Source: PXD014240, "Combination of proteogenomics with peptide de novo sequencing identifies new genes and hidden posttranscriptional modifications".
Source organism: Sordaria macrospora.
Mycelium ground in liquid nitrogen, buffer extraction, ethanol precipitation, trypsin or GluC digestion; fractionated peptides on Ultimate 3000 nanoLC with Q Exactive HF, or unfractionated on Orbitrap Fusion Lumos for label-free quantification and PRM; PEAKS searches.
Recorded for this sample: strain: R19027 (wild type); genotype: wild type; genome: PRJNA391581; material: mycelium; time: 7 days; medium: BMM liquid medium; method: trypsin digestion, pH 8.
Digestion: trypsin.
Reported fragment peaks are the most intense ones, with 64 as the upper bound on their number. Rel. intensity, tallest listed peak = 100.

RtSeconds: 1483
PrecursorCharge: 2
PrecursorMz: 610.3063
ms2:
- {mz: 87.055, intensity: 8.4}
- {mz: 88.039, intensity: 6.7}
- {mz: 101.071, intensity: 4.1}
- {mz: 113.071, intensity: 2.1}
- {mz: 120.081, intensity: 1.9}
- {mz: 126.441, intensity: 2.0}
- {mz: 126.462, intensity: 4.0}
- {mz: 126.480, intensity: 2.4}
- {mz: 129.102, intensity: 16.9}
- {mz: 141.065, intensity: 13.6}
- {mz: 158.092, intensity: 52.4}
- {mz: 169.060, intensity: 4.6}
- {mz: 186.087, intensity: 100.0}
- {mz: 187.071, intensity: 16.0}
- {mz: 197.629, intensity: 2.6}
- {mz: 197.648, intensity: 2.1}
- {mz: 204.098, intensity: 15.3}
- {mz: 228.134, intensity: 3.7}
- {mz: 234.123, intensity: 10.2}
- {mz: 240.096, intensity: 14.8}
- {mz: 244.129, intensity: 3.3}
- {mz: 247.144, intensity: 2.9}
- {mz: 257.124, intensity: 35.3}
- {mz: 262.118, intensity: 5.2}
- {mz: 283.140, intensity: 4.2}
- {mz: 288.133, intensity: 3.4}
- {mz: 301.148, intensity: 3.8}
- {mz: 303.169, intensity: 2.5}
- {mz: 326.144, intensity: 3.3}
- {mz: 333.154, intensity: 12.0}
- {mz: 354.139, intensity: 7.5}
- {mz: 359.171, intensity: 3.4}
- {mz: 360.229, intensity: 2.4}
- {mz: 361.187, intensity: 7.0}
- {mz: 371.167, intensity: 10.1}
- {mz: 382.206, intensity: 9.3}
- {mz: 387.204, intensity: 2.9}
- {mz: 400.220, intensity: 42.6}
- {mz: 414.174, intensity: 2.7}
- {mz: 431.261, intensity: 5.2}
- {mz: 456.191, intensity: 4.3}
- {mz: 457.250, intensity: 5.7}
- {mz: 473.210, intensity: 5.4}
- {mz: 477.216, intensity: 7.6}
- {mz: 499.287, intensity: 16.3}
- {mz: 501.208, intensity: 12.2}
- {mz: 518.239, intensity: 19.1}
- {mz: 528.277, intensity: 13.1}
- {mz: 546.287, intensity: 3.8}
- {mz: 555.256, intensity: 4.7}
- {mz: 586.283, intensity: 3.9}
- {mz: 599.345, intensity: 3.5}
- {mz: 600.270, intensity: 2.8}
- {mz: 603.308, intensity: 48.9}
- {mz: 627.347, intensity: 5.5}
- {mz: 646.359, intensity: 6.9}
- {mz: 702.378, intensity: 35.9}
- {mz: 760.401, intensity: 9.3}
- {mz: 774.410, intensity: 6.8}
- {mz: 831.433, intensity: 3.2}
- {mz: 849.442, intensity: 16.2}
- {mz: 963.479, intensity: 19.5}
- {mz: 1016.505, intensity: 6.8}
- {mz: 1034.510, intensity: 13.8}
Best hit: NAANFVGDKVQG - very high, 99%
Mods: none
Calculated mass: 1218.5993 Da
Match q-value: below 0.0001
Protein: Glucose-repressible protein (SMACR_02601, A0A8S9A659)
Position in protein: 6-17
Protein's organism: Sordaria macrospora
Precursor neutral mass: 1218.598 Da
Termini: one end was not made by the enzyme
Order not shown by the fragments: N1-A2, Q11-G12
Explained peaks:
- 87.055: a1
- 88.039: imm D
- 101.071: imm Q
- 120.081: imm F
- 158.092: a2
- 169.060: b2-17
- 186.087: b2
- 187.071: y2-17
- 204.098: y2
- 228.134: internal-VQ
- 234.123: internal-NF-28
- 240.096: b3-17
- 244.129: internal-DK
- 247.144: internal-FV
- 257.124: b3
- 262.118: internal-NF
- 301.148: internal-GDK
- 303.169: y3
- 333.154: internal-ANF
- 354.139: b4-17
- 361.187: internal-NFV
- 371.167: b4
- 400.220: internal-VGDK
- 431.261: y4
- 501.208: b5-17
- 518.239: b5
- 528.277: y5-18
- 546.287: y5
- 586.283: y6-17
- 600.270: b6-17
- 603.308: y6
- 702.378: y7
- 831.433: y8-18
- 849.442: y8
- 963.479: y9
- 1016.505: b10
- 1034.510: y10